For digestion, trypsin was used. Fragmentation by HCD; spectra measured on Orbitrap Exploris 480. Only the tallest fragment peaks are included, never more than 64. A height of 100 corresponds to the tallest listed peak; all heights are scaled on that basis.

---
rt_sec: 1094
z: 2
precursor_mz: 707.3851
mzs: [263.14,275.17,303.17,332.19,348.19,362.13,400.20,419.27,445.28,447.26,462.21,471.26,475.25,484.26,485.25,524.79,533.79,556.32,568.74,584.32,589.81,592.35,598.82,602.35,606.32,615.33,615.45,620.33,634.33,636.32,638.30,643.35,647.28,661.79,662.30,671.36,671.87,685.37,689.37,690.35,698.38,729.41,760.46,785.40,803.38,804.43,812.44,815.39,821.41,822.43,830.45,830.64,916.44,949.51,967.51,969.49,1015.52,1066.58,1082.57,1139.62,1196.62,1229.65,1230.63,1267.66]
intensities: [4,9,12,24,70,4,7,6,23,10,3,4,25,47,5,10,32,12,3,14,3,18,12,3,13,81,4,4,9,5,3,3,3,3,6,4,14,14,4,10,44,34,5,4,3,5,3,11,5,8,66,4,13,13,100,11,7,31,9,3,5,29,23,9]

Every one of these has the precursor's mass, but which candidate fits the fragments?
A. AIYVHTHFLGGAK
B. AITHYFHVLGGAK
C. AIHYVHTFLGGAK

The answer is A. Matched b and y ions per candidate: 23 for A, 14 for B and 18 for C.

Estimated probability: 99%
Fragment assignments: 263.14 -> YV internal; 275.17 -> y3; 332.19 -> y4; 348.19 -> b3; 419.27 -> a4; 445.28 -> y5; 447.26 -> b4; 475.25 -> y9-H2O++; 484.26 -> y9++; 485.25 -> b8++; 524.79 -> y10-H2O++; 533.79 -> y10++; 556.32 -> a5; 584.32 -> b5; 589.81 -> b11-H2O++; 598.82 -> b11++; 606.32 -> y11-H2O++; 615.33 -> y11++; 634.33 -> b12++; 671.87 -> y12++; 685.37 -> b6; 698.38 -> p-H2O++; 729.41 -> y7; 812.44 -> y8-H2O; 822.43 -> b7; 830.45 -> y8; 949.51 -> y9-H2O; 967.51 -> y9; 969.49 -> b8; 1066.58 -> y10; 1196.62 -> b11; 1229.65 -> y11; 1267.66 -> b12